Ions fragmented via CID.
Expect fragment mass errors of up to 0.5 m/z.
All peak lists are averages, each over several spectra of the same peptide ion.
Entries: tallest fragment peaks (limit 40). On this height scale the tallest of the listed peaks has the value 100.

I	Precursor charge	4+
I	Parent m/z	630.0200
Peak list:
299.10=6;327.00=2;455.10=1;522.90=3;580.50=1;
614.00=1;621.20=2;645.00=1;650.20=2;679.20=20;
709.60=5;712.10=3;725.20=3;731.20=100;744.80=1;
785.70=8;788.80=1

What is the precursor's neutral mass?
Computed: 2516.051 Da. Method: (m/z − 1.00728) × 4.

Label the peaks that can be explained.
{"a2": 299.10, "b2": 327.00, "y9^2+": 522.90, "y16^3+": 621.20, "y17^3+": 650.20, "y18^3+": 679.20, "y12^2+": 709.60, "y19^3+": 712.10, "y20^3+": 731.20}

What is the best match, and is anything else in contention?
YYGVSSRDTAEEDDRM(ox)YGGSSR
Est. probability: 0.99

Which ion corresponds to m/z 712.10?
m/z 712.10 is due to y19^3+, that is, the last 19 residues (VSSRDTAEEDDRMYGGSSR), charge 3+.